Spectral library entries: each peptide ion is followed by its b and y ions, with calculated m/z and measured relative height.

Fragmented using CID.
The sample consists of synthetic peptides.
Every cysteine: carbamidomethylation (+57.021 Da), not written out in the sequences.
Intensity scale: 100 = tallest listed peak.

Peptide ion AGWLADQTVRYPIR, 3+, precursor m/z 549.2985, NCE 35
(609.833 : 100) y10++
(666.375 : 51) y11++
(574.315 : 25) y9++
(315.145 : 20) b3
(428.229 : 17) b4
(499.266 : 9) b5
(759.415 : 7) y12++
(516.801 : 6) y8++
(402.248 : 4) y6++
(452.772 : 4) y7++
(787.926 : 4) y13++
(352.714 : 2) y5++
(385.256 : 2) y3
(614.293 : 2) b6
(631.320 : 1) b11++

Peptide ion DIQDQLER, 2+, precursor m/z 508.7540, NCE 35
(394.698 : 100) y6++
(788.390 : 88) y6
(660.331 : 78) y5
(229.118 : 30) b2
(304.162 : 26) y2
(357.177 : 20) b3
(417.246 : 18) y3
(713.346 : 16) b6
(842.389 : 15) b7
(175.119 : 12) y1
(545.304 : 12) y4
(600.262 : 8) b5
(472.204 : 7) b4
(451.241 : 6) y7++

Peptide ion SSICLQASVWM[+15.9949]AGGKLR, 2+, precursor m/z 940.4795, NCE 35
(1120.593 : 100) y10
(1191.630 : 84) y11
(1319.689 : 53) y12
(796.882 : 49) b15++
(896.964 : 47) y16++
(853.424 : 38) b16++
(1033.561 : 33) y9
(530.341 : 32) y5
(748.413 : 32) y7
(601.378 : 30) y6
(1350.618 : 17) b12
(1432.773 : 17) y13
(760.366 : 15) b7
(1705.840 : 14) b16
(716.890 : 13) y13++
(847.398 : 10) b8
(934.493 : 9) y8
(1132.546 : 9) b10
(473.319 : 8) y4
(561.270 : 8) b5
(1592.756 : 7) b15
(448.186 : 6) b4
(560.800 : 6) y10++
(689.329 : 6) b6
(416.298 : 5) y3
(1279.581 : 5) b11
(288.155 : 3) b3
(660.348 : 3) y12++
(517.284 : 2) y9++
(596.319 : 2) y11++
(946.466 : 2) b9
(467.750 : 1) y8++
(1464.661 : 1) b14

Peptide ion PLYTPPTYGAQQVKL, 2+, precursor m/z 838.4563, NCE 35
(1201.658 : 100) y11
(601.332 : 27) y11++
(475.255 : 15) b4
(1302.705 : 14) y12
(1104.605 : 10) y10
(374.207 : 7) b3
(743.441 : 7) y7
(772.909 : 7) b14++
(1416.716 : 7) b13
(1465.769 : 7) y13
(933.472 : 5) b8
(733.388 : 4) y13++
(651.856 : 3) y12++
(770.408 : 3) b7
(906.504 : 3) y8
(1189.589 : 3) b11
(260.197 : 2) y2
(572.308 : 2) b5
(686.420 : 2) y6
(789.930 : 2) y14++
(1007.552 : 2) y9
(1061.530 : 2) b10
(1317.647 : 2) b12
(487.324 : 1) y4
(615.382 : 1) y5
(990.493 : 1) b9

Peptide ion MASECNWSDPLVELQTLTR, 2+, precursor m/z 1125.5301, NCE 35
(1169.689 : 100) y10
(860.484 : 70) y7
(1371.748 : 49) y12
(1081.371 : 46) b9
(1284.716 : 35) y11
(731.441 : 32) y6
(1390.577 : 27) b12
(959.552 : 19) y8
(1557.827 : 16) y13
(618.357 : 14) y5
(879.312 : 13) b7
(1072.636 : 12) y9
(490.298 : 10) y4
(1024.491 : 10) y17++
(1291.508 : 9) b11
(1519.619 : 9) b13
(1632.703 : 7) b14
(1671.870 : 7) y14
(1760.762 : 6) b15
(916.454 : 5) y15++
(966.344 : 5) b8
(1974.894 : 5) b17
(980.975 : 4) y16++
(389.251 : 3) y3
(585.348 : 3) y10++
(693.233 : 3) b6
(1060.010 : 3) y18++
(579.190 : 2) b5
(1831.901 : 2) y15
(1861.810 : 2) b16
(642.862 : 1) y11++
(779.417 : 1) y13++

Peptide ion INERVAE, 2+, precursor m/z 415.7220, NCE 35
(603.310 : 100) y5
(683.383 : 90) b6
(717.353 : 50) y6
(612.346 : 46) b5
(148.060 : 41) y1
(228.134 : 39) b2
(219.098 : 29) y2
(474.267 : 22) y4
(342.195 : 18) b6++
(513.278 : 12) b4
(357.177 : 10) b3
(318.166 : 5) y3
(359.180 : 4) y6++
(306.677 : 1) b5++

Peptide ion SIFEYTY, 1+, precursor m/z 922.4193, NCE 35
(741.345 : 100) b6
(640.298 : 48) b5
(722.303 : 23) y5
(477.234 : 16) b4
(446.192 : 5) y3
(575.235 : 5) y4
(348.192 : 2) b3

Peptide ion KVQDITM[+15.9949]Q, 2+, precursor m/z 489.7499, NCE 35
(395.159 : 100) y3
(584.340 : 91) b5
(832.423 : 46) b7
(294.112 : 29) y2
(623.271 : 29) y5
(356.229 : 28) b3
(685.388 : 28) b6
(471.256 : 20) b4
(147.076 : 9) y1
(508.244 : 6) y4
(751.329 : 6) y6
(416.715 : 3) b7++
(228.171 : 2) b2
(343.198 : 2) b6++